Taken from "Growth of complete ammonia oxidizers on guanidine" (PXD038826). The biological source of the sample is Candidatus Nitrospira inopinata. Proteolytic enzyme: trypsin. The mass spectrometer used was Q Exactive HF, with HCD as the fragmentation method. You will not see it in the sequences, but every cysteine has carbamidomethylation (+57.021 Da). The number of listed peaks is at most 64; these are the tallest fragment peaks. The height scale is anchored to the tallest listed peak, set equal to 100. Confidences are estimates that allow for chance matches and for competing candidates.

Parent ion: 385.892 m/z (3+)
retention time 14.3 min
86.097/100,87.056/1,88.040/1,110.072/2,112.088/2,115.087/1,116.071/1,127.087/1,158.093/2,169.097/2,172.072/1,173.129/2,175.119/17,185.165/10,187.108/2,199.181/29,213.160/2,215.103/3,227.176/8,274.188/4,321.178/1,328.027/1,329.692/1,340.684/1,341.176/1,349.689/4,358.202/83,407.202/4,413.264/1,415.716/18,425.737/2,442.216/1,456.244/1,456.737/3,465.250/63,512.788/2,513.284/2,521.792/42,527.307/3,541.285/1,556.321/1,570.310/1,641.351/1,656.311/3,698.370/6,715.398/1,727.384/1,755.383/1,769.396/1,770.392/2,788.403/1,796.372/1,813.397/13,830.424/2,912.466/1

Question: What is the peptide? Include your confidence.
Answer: ILVDGNNRVR (prob. 0.99)

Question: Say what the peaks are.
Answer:
86.097	immonium L/I
87.056	immonium N
88.040	immonium D
112.088	immonium R-NH3
158.093	y1-NH3
172.072	int. GN
175.119	y1
185.165	int. LV-CO
187.108	int. VD-CO
199.181	a2
213.160	int. LV
215.103	int. VD
227.176	b2
274.188	y2
321.178	y5-NH3++
329.692	y5++
349.689	y6-NH3++
358.202	y6++
407.202	y7-NH3++
413.264	y3-NH3
415.716	y7++
442.216	int. GNNR
456.244	y8-H2O++
456.737	y8-NH3++
465.250	y8++
512.788	y9-H2O++
513.284	y9-NH3++
521.792	y9++
527.307	y4-NH3
641.351	y5-NH3
698.370	y6-NH3
715.398	y6
813.397	y7-NH3
830.424	y7
912.466	y8-NH3

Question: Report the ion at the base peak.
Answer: You are looking at immonium L/I at m/z 86.097, which corresponds to the immonium ion of leucine or isoleucine.

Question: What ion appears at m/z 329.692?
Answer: For m/z 329.692, the assignment is y5++: the last 5 residues (NNRVR), charge 2+.

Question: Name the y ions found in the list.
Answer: y1, y2, y5, y6, y7, y8 and y9.